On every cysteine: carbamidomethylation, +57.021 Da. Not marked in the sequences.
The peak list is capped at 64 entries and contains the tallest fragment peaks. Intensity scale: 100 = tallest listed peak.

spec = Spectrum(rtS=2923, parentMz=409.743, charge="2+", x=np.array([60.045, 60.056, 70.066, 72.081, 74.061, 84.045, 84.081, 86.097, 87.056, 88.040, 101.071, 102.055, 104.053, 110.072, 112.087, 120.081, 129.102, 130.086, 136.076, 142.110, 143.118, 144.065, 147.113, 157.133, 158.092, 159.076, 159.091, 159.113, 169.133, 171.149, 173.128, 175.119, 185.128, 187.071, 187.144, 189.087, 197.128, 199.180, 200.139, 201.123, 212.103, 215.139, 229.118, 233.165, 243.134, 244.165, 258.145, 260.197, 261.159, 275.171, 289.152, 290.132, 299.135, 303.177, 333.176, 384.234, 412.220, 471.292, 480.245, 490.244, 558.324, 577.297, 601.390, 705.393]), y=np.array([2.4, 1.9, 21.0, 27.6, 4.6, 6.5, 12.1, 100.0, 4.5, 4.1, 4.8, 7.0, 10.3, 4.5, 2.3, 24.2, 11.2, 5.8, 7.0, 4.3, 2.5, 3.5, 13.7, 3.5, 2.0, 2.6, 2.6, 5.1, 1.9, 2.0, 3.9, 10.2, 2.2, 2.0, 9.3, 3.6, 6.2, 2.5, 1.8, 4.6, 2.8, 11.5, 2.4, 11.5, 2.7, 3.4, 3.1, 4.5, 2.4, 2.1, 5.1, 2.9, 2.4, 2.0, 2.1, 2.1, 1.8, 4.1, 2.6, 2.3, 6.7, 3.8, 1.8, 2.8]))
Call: LFSPNIK
Certainty: 80%
Assigned peaks: 86.097 Imm-L/I; 120.081 Imm-F; 70.066 Imm-P; 147.113 y1; 84.081 Imm-K-17; 233.165 a2; 129.102 y1-18; 558.324 y5; 130.086 y1-17; 87.056 Imm-N; 260.197 y2; 471.292 y4; 705.393 y6; 212.103 internal PN; 299.135 internal SPN; 261.159 b2; 60.045 Imm-S; 412.220 internal SPNI

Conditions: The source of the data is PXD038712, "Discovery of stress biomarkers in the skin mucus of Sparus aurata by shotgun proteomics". The biological material was derived from Sparus aurata. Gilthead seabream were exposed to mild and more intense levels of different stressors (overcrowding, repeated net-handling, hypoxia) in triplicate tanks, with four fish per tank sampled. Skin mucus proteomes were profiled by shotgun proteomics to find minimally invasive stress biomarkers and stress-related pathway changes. Sample conditions: material: skin mucus; treatment: hypoxia. The peptides come from proteins digested with trypsin. Recorded on Q Exactive.